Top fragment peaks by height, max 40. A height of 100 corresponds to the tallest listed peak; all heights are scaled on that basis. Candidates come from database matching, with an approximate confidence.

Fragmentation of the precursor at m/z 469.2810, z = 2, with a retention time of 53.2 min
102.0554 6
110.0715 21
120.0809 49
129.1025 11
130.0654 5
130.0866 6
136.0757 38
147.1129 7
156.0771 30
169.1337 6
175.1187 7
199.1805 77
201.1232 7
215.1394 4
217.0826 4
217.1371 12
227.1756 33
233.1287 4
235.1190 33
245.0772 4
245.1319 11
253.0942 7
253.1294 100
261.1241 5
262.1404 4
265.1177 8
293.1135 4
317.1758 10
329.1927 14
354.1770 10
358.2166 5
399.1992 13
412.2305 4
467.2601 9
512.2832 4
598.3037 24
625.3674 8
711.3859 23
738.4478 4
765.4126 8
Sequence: IIIMITPH (99%)
Modified residues: none
Elemental formula: C44H76N10O10S
Precursor mass error: +0.8 ppm
Matched intensity: 61%
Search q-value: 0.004
Observed mass: 936.547 Da
Termini: one end was not made by the enzyme
Annotation: y1+ = 156.0771 | y2+ = 253.1294 | y3+ = 354.1770 | y4+ = 467.2601 | y5+ = 598.3037 | y6+ = 711.3859 | b2+ = 227.1756 | y2-H2O+ = 235.1190 | a2+ = 199.1805 | internal-IT = 215.1394 | internal-IM-CO = 217.1371 | internal-IM = 245.1319 | internal-IIM = 358.2166 | H immonium = 110.0715

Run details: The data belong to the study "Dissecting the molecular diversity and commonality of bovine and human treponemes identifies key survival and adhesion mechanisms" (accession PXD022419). Recorded for this sample: organism: Treponema phagedenis; material: cell pellet. Cleavage enzyme: trypsin. Spectrometer: Q Exactive.